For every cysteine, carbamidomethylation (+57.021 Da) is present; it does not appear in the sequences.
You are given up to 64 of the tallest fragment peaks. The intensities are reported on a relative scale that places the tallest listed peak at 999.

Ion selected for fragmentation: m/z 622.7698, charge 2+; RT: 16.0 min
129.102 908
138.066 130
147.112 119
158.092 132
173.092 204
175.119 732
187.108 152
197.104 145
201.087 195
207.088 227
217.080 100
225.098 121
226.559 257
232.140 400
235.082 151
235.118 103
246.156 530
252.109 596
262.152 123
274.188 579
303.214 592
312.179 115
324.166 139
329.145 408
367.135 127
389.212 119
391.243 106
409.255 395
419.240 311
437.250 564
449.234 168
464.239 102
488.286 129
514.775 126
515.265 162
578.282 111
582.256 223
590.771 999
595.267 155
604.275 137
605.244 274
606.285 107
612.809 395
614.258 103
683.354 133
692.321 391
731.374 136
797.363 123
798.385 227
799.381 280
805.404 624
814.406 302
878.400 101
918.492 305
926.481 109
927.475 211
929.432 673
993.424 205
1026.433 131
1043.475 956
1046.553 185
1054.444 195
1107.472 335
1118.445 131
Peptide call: HNDM(+15.99)NELEAR
Assignment confidence: 0.99
Modifications: oxidation on M4
Theoretical neutral mass: 1243.5251 Da
Bond coverage: 7 of 9
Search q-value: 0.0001
Source protein: 8-amino-7-ketopelargonate synthase (Ferpe_1636, H9UDV1)
Protein's organism: Fervidobacterium pennivorans
Precursor neutral mass: 1243.525 Da
Order not shown by the fragments: N5-E6, L7-E8
Assignments: 158.09 = y1-NH3, 175.12 = y1, 235.08 = b2-NH3, 246.16 = y2, 252.11 = b2, 367.14 = b3, 488.29 = y4, 590.77 = prec-CH4SO^2+, 614.26 = prec-NH3^2+, 731.37 = y6, 814.41 = y7-CH4SO, 878.40 = y7, 929.43 = y8-CH4SO, 993.42 = y8, 1043.48 = y9-CH4SO, 1107.47 = y9

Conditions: Species: Fervidobacterium pennivorans DSM 9078. The sample: strain: DSM 9078; genome: CP003260. The proteins were cleaved with trypsin. Source instrument: Orbitrap Exploris 480.